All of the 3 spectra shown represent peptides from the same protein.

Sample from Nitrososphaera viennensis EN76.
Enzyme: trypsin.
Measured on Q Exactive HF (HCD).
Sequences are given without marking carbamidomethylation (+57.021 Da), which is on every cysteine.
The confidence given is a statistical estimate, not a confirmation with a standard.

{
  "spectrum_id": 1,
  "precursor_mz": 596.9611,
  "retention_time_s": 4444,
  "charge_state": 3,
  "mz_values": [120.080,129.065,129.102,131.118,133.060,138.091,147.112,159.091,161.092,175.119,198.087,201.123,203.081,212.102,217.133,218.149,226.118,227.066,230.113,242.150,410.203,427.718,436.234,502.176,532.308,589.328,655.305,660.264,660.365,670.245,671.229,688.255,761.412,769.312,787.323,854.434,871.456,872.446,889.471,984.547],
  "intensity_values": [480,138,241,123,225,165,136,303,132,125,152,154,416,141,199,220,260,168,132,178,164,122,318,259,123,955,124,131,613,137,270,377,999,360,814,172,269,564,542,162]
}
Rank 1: QDEEWVIQTAGSNLAK (99%)
Fragment ions: y1 (147.112), y2 (218.149), y5 (532.308), y6 (589.328), y7 (660.365), y8 (761.412), y9 (889.471), b4 (502.176), b5 (688.255), b6 (787.323), y1-H2O (129.102), y2-NH3 (201.123), y9-H2O (871.456), y9-NH3 (872.446), y9-H2O(2+) (436.234), y10-H2O (984.547), b2-NH3 (227.066), b5-H2O (670.245), b5-NH3 (671.229), b6-H2O (769.312), a5 (660.264), AG internal (129.065), QT-H2O internal (212.102), QT internal (230.113), IQ internal (242.150), imm W (159.091)

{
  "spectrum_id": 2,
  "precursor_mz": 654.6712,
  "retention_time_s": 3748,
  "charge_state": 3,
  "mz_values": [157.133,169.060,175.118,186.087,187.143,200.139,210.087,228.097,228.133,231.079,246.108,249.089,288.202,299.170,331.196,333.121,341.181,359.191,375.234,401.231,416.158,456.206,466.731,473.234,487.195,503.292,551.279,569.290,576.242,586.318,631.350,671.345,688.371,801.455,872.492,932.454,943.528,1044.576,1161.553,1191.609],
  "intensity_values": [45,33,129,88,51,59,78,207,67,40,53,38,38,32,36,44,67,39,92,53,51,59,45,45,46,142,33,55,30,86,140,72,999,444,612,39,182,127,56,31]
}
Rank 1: GSTLNIGQM(ox)TAALGQQSIR (99%)
Fragment ions: y1 (175.118), y2 (288.202), y3 (375.234), y4 (503.292), y5 (631.350), y6 (688.371), y7 (801.455), y7(2+) (401.231), y8 (872.492), y9 (943.528), y10 (1044.576), y11 (1191.609), b3 (246.108), b4 (359.191), b5 (473.234), b6 (586.318), b12 (1161.553), y6-NH3 (671.345), b3-H2O (228.097), b4-H2O (341.181), b5-NH3 (456.206), b6-NH3 (569.290), a4 (331.196), GQ internal (186.087), LN-CO internal (200.139), LN internal (228.133), M(ox)T-H2O internal (231.079), M(ox)T internal (249.089), IGQ internal (299.170), GQM(ox) internal (333.121)

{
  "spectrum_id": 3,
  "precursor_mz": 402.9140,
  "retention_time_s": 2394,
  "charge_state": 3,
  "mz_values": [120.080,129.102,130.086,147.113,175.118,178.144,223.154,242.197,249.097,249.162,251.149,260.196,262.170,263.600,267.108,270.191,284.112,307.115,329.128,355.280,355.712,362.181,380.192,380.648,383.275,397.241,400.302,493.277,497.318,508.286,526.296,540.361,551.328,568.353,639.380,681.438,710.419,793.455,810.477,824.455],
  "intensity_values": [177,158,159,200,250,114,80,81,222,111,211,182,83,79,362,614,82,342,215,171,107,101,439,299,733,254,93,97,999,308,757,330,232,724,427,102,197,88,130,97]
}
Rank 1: RLINALEHLK (99%)
Fragment ions: y1 (147.113), y2 (260.196), y4 (526.296), y5 (639.380), y6 (710.419), y6(2+) (355.712), y7 (824.455), b2 (270.191), b3 (383.275), b4 (497.318), b4(2+) (249.162), b5 (568.353), b6 (681.438), b7 (810.477), y1-H2O (129.102), y1-NH3 (130.086), y4-H2O (508.286), b5-NH3 (551.328), b7-NH3 (793.455), a2 (242.197), a3 (355.280), a5 (540.361), precursor-NH3(3+) (397.241), HL-CO internal (223.154), EH-H2O internal (249.097), HL internal (251.149), EH internal (267.108), LEH-H2O internal (362.181), LEH internal (380.192), LEHL internal (493.277)

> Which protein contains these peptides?
Multifunctional fusion protein (rpoA, A0A060HJ87).

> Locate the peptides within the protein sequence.
GSTLNIGQMTAALGQQSIR (785-803), RLINALEHLK (872-881), QDEEWVIQTAGSNLAK (1168-1183).

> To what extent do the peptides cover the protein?
covered=45; length=1322 residues; coverage=3%